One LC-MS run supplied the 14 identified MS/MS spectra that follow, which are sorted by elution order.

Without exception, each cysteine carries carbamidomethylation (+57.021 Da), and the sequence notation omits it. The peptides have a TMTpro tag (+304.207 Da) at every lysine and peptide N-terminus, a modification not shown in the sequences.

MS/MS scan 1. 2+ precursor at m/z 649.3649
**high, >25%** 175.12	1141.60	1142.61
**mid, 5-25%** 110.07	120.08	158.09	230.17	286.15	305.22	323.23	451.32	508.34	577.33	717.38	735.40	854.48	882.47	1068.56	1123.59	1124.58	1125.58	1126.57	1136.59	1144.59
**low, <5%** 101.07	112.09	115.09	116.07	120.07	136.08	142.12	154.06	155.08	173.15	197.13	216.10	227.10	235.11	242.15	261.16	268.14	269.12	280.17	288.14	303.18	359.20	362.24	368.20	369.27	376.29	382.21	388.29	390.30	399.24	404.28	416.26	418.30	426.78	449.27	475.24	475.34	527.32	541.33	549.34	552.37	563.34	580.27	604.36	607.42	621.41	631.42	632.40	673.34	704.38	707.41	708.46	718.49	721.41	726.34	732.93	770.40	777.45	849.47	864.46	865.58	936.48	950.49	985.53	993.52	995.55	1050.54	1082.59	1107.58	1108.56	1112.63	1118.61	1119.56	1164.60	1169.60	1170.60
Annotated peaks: 175.12 -> y1 +R, 303.18 -> y2 +Q, 416.26 -> y3 +L, 721.41 -> y6 +ASF, 849.47 -> y7 +Q, 936.48 -> y8 +S, 362.24 -> b1 +G, 449.27 -> b2 +S, 577.33 -> b3 +Q, 735.40 -> b5 +AS, 882.47 -> b6 +F, 995.55 -> b7 +L, 158.09 -> y1-NH3, 286.15 -> y2-NH3, 399.24 -> y3-NH3, 704.38 -> y6-NH3, 717.38 -> b5-H2O, 864.46 -> b6-H2O, 549.34 -> a3, 707.41 -> a5, 854.48 -> a6, 101.07 -> imm. Q, 112.09 -> imm. R-NH3, 120.08 -> imm. F, 305.22 -> whole tag
Candidate peptides: {"GSQASFLQR": "99%"}
Theoretical neutral mass: 1296.7111 Da
Precursor error: +3.2 ppm
Source protein: Potassium/sodium hyperpolarization-activated cyclic nucleotide-gated channel 2 (Hcn2, O88703)
Residues the ladder does not order: A4-S5

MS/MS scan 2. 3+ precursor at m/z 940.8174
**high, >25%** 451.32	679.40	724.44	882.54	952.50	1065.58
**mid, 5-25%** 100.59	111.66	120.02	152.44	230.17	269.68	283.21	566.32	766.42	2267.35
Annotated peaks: 451.32 -> y1 +K, 882.54 -> y6, 566.32 -> b3 +SSS, 679.40 -> b4 +I, 766.42 -> b5 +S, 952.50 -> b7 +GE, 1065.58 -> b8 +I
Candidate peptides: {"SSSISGEICGSQQAGGGAGTTTAK": "90%"}
Theoretical neutral mass: 2819.4216 Da
Precursor error: +3.1 ppm
Source protein: Regulating synaptic membrane exocytosis protein 3 (Rims3, Q80U57)
Residues the ladder does not order: S1-S3, G6-E7, C9-A18, G19-A23

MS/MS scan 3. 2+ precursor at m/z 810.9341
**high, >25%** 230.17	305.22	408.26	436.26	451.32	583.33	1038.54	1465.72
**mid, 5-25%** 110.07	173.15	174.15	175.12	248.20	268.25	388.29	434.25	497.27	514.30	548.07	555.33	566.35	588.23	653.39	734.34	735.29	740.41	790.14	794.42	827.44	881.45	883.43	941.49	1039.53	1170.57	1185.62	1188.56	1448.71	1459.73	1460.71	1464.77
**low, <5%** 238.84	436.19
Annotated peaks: 451.32 -> y1 +K, 566.35 -> y2 +D, 653.39 -> y3 +S, 740.41 -> y4 +S, 827.44 -> y5 +S, 941.49 -> y6 +N, 1038.54 -> y7 +P, 1185.62 -> y8 +F, 436.26 -> b1 +M, 583.33 -> b2 +F, 794.42 -> b4 +PN, 881.45 -> b5 +S, 408.26 -> a1, 555.33 -> a2, 588.23 -> int. PNSSSD, 305.22 -> whole tag
Candidate peptides: {"MFPNSSSDK": "99%"}
Theoretical neutral mass: 1619.8474 Da
Precursor error: +3.8 ppm
Source protein: SLIT-ROBO Rho GTPase-activating protein 3 (Srgap3, Q812A2)
Residues the ladder does not order: none

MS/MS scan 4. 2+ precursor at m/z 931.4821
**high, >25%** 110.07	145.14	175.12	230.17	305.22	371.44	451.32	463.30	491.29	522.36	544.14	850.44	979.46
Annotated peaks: 451.32 -> y1 +K, 522.36 -> y2 +A, 491.29 -> b1 +W, 850.44 -> b4 +TEE, 979.46 -> b5 +E, 463.30 -> a1, 305.22 -> whole tag
Candidate peptides: {"WTEEEMETAK": "99%"}
Theoretical neutral mass: 1860.9425 Da
Precursor error: +3.9 ppm
Source protein: Nuclear receptor corepressor 2 (Ncor2, Q9WU42)
Residues the ladder does not order: T2-E4, M6-T8

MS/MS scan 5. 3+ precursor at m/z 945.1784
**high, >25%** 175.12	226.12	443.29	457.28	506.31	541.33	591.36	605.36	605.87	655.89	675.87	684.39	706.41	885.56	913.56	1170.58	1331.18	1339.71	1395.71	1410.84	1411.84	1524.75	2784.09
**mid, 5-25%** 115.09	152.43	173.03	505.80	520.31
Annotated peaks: 175.12 -> y1 +R, 226.12 -> y3++ +FE, 1170.58 -> y10, 1395.71 -> y12 +PQ, 913.56 -> b6, 457.28 -> b6++, 505.80 -> b7++ +P, 541.33 -> b8++ +A, 605.36 -> b9++ +Q, 655.89 -> b10++ +T, 684.39 -> b11++ +G, 675.87 -> b11-NH3++, 885.56 -> a6
Candidate peptides: {"RVAGPQPAQTGAPQGSLGEYLFER": "90%"}
Theoretical neutral mass: 2832.4843 Da
Precursor error: +10.2 ppm
Residues the ladder does not order: R1-Q6, P13-Q14, G15-L21, F22-E23

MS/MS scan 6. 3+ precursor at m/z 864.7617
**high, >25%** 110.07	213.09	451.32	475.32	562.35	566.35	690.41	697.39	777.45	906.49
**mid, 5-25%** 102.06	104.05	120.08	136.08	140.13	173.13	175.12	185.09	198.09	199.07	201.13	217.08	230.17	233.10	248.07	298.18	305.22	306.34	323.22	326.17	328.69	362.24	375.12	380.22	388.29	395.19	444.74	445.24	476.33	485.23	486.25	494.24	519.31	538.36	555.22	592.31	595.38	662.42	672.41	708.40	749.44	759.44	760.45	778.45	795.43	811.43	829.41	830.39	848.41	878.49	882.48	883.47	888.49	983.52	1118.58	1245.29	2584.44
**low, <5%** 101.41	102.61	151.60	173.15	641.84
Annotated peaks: 451.32 -> y1 +K, 566.35 -> y2 +D, 697.39 -> y3 +M, 811.43 -> y4 +N, 882.48 -> y5 +A, 983.52 -> y6 +T, 362.24 -> b1 +G, 475.32 -> b2 +I, 562.35 -> b3 +S, 690.41 -> b4 +Q, 777.45 -> b5 +S, 906.49 -> b6 +E, 1118.58 -> b8 +PD, 672.41 -> b4-H2O, 759.44 -> b5-H2O, 888.49 -> b6-H2O, 662.42 -> a4, 878.49 -> a6, 173.13 -> int. IS-CO, 185.09 -> int. PD-CO, 199.07 -> int. SE-H2O, 201.13 -> int. IS, 213.09 -> int. PD, 217.08 -> int. SE, 233.10 -> int. MT, 248.07 -> int. SC, 326.17 -> int. PDL, 102.06 -> imm. E, 104.05 -> imm. M, 305.22 -> whole tag
Candidate peptides: {"GISQSEPDLSCMTANMDK": "99%"}
Theoretical neutral mass: 2591.2527 Da
Precursor error: +4.1 ppm
Source protein: Voltage-dependent R-type calcium channel subunit alpha-1E (Cacna1e, Q61290)
Residues the ladder does not order: P7-D8, L9-M12

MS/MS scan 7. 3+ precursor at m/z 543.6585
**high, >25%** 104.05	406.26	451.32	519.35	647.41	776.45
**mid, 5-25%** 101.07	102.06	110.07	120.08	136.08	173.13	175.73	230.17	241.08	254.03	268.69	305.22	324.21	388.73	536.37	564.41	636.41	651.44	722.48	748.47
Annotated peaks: 451.32 -> y1 +K, 564.41 -> y2 +L, 651.44 -> y3 +S, 722.48 -> y4 +A, 406.26 -> b1 +T, 519.35 -> b2 +L, 647.41 -> b3 +Q, 776.45 -> b4 +E, 101.07 -> imm. Q, 102.06 -> imm. E, 104.05 -> imm. M, 305.22 -> whole tag
Candidate peptides: {"TLQEMASLK": "99%"}
Theoretical neutral mass: 1627.9464 Da
Precursor error: +4.4 ppm
Source protein: Putative ATP-dependent RNA helicase DHX57 (Dhx57, Q6P5D3)
Residues the ladder does not order: none

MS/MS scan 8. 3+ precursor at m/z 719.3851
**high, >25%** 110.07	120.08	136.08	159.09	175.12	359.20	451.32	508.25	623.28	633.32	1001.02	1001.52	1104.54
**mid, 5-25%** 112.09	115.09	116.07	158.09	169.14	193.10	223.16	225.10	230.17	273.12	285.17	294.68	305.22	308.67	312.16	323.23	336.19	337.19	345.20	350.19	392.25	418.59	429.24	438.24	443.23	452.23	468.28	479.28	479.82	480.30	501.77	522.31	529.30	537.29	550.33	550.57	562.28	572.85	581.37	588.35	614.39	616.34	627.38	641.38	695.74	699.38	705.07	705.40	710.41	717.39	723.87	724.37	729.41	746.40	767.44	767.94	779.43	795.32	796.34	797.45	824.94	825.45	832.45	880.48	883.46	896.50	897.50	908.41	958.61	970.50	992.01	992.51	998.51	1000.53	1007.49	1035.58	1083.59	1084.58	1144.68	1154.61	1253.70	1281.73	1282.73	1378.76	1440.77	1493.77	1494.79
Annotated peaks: 175.12 -> y1 +R, 508.25 -> y4 +AFD, 623.28 -> y5 +D, 795.32 -> y7 +GD, 908.41 -> y8 +L, 1007.49 -> y9 +V, 1104.54 -> y10 +P, 723.87 -> y13++ +SVR, 468.28 -> b1 +Y, 581.37 -> b2 +L, 710.41 -> b3 +E, 797.45 -> b4 +S, 896.50 -> b5 +V, 767.44 -> b11++, 824.94 -> b12++ +D, 158.09 -> y1-NH3, 273.12 -> y2-NH3, 779.43 -> b4-H2O, 1035.58 -> b6-NH3, 429.24 -> int. LESV, 112.09 -> imm. R-NH3, 120.08 -> imm. F, 136.08 -> imm. Y, 305.22 -> whole tag, 724.37 -> y13++ M+1, 767.94 -> b11++ M+1
Candidate peptides: {"YLESVRPVLGDDAFDR": "99%"}
Theoretical neutral mass: 2155.1234 Da
Precursor error: +4.7 ppm
Source protein: Palmitoyl thioesterase CPT1C (Cpt1c, Q8BGD5)
Residues the ladder does not order: G10-D11, A13-D15

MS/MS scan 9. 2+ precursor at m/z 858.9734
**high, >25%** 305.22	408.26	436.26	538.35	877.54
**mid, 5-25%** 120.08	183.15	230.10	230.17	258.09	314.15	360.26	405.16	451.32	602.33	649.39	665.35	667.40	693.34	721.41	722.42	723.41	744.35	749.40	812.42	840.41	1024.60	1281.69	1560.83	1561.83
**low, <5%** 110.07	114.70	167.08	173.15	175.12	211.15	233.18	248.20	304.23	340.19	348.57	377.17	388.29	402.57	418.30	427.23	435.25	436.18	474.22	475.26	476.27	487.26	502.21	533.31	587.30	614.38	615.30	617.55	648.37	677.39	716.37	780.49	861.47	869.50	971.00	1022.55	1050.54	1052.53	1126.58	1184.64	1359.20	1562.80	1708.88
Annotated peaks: 451.32 -> y1 +K, 538.35 -> y2 +S, 667.40 -> y3 +E, 780.49 -> y4 +I, 877.54 -> y5 +P, 1024.60 -> y6 +F, 1184.64 -> y7 +C, 1281.69 -> y8 +P, 436.26 -> b1 +M, 533.31 -> b2 +P, 693.34 -> b3 +C, 840.41 -> b4 +F, 1050.54 -> b6 +PI, 649.39 -> y3-H2O, 408.26 -> a1, 665.35 -> a3, 812.42 -> a4, 183.15 -> int. PI-CO, 211.15 -> int. PI, 230.10 -> int. PC-CO, 258.09 -> int. PC, 340.19 -> int. PIE, 405.16 -> int. PCF, 487.26 -> int. FPIE, 502.21 -> int. PCFP, 615.30 -> int. PCFPI, 744.35 -> int. PCFPIE, 120.08 -> imm. F, 305.22 -> whole tag
Candidate peptides: {"MPCFPIESK": "99%"}
Theoretical neutral mass: 1715.9236 Da
Precursor error: +5.0 ppm
Source protein: Microtubule-associated protein 2 (Map2, P20357)
Residues the ladder does not order: none

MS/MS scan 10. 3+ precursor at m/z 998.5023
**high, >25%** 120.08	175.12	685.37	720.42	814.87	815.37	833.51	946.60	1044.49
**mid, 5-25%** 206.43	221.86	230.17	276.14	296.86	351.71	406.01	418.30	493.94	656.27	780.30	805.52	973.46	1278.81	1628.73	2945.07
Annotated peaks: 175.12 -> y1 +R, 685.37 -> y6, 973.46 -> y8 +QC, 1044.49 -> y9 +A, 1628.73 -> y14, 814.87 -> y14++, 418.30 -> b1 +L, 720.42 -> b4 +SSQ, 833.51 -> b5 +L, 946.60 -> b6 +L, 276.14 -> int. FQ, 656.27 -> int. PPTCEA, 120.08 -> imm. F, 815.37 -> y14++ M+1
Candidate peptides: {"LSSQLLFQGSPPTCEAQCPANEVR": "90%"}
Theoretical neutral mass: 2992.4707 Da
Precursor error: +4.8 ppm
Source protein: CUB and sushi domain-containing protein 1 (Csmd1, Q923L3)
Residues the ladder does not order: S2-Q4, F7-S10, P11-E15, Q17-C18, P19-V23

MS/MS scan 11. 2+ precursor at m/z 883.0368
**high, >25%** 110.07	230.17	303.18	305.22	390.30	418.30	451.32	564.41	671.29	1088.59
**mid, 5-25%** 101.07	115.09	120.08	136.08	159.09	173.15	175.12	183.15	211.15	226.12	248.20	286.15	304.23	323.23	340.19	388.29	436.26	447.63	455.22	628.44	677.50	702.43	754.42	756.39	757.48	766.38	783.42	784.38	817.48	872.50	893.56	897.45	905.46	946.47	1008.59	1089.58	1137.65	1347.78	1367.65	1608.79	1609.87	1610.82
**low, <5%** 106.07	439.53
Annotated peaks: 451.32 -> y1 +K, 564.41 -> y2 +I, 677.50 -> y3 +I, 893.56 -> y5 +TD, 1008.59 -> y6 +D, 1137.65 -> y7 +E, 1347.78 -> y9 +PL, 418.30 -> b1 +L, 628.44 -> b3 +PL, 757.48 -> b4 +E, 872.50 -> b5 +D, 1088.59 -> b7 +TD, 390.30 -> a1, 340.19 -> int. PLE, 455.22 -> int. PLED, 305.22 -> whole tag
Candidate peptides: {"LPLEDTDIIK": "99%"}
Theoretical neutral mass: 1764.0530 Da
Precursor error: +3.4 ppm
Source protein: Rho guanine nucleotide exchange factor 17 (Arhgef17, Q80U35)
Residues the ladder does not order: P2-L3, T6-D7

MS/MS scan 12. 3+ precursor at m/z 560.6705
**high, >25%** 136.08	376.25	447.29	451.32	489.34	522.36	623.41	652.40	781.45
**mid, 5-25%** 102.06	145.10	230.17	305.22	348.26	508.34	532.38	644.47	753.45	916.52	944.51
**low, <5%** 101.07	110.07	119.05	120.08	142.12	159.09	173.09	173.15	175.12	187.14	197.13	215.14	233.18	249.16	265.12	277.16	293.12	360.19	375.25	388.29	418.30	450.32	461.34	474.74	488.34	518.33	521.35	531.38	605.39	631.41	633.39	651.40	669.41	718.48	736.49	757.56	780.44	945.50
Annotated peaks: 451.32 -> y1 +K, 522.36 -> y2 +A, 623.41 -> y3 +T, 736.49 -> y4 +L, 376.25 -> b1 +A, 489.34 -> b2 +L, 652.40 -> b3 +Y, 781.45 -> b4 +E, 944.51 -> b5 +Y, 605.39 -> y3-H2O, 718.48 -> y4-H2O, 348.26 -> a1, 461.34 -> a2, 753.45 -> a4, 916.52 -> a5, 145.10 -> int. TA-CO, 173.09 -> int. TA, 187.14 -> int. LT-CO, 197.13 -> int. LT-H2O, 215.14 -> int. LT, 249.16 -> int. LY-CO, 265.12 -> int. YE-CO, 277.16 -> int. LY, 293.12 -> int. YE, 102.06 -> imm. E, 136.08 -> imm. Y, 305.22 -> whole tag
Candidate peptides: {"ALYEYLTAK": "99%"}
Theoretical neutral mass: 1678.9791 Da
Precursor error: +6.3 ppm
Source protein: Leucine-rich PPR motif-containing protein, mitochondrial (Lrpprc, Q6PB66)
Residues the ladder does not order: none

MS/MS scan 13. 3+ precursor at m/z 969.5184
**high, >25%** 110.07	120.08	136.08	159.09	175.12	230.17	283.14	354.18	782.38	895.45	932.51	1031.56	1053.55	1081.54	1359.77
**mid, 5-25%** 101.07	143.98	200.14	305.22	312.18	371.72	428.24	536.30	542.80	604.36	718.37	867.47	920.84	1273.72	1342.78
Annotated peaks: 175.12 -> y1 +R, 312.18 -> y2 +H, 932.51 -> y7, 1031.56 -> y8 +V, 1359.77 -> y11 +SLQ, 782.38 -> b4, 895.45 -> b5 +L, 1081.54 -> b6 +W, 283.14 -> int. PGQ, 354.18 -> int. PGQA, 101.07 -> imm. Q, 110.07 -> imm. H, 159.09 -> imm. W, 305.22 -> whole tag
Candidate peptides: {"ETCSLWPGQALSLQVEQLLHHR": "90%"}
Theoretical neutral mass: 2905.5193 Da
Precursor error: +4.8 ppm
Source protein: Spermidine synthase (Srm, Q64674)
Residues the ladder does not order: E1-S4, P7-L11, S12-Q14, E16-H20

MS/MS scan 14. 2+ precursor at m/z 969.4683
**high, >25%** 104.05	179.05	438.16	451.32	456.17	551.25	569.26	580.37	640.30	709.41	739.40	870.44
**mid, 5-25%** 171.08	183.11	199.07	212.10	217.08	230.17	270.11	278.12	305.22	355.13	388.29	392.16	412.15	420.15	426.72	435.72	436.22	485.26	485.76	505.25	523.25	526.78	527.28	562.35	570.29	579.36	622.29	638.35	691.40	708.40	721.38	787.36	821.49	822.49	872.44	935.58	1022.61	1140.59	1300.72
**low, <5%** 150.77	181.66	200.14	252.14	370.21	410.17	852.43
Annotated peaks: 179.05 -> y1 +C, 278.12 -> y2 +V, 638.35 -> b3 +AFD, 739.40 -> b4 +T, 870.44 -> b5 +M, 721.38 -> b4-H2O, 852.43 -> b5-H2O, 104.05 -> imm. M, 305.22 -> whole tag
Candidate peptides: {"AFDTMVTSMMIQVC": "90%"}
Theoretical neutral mass: 1936.9091 Da
Precursor error: +6.7 ppm
Source protein: Trafficking protein particle complex subunit 2-like protein (Trappc2l, Q9JME7)
Residues the ladder does not order: A1-D3, V6-Q12

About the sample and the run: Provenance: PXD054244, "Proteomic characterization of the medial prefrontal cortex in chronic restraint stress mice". Species of origin: Mus musculus. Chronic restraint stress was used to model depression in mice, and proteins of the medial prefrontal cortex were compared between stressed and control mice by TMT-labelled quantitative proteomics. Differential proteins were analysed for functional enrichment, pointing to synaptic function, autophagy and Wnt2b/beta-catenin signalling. Recorded for this sample: material: medial prefrontal cortex. For digestion, trypsin was used. The spectra were recorded on Orbitrap Fusion Lumos.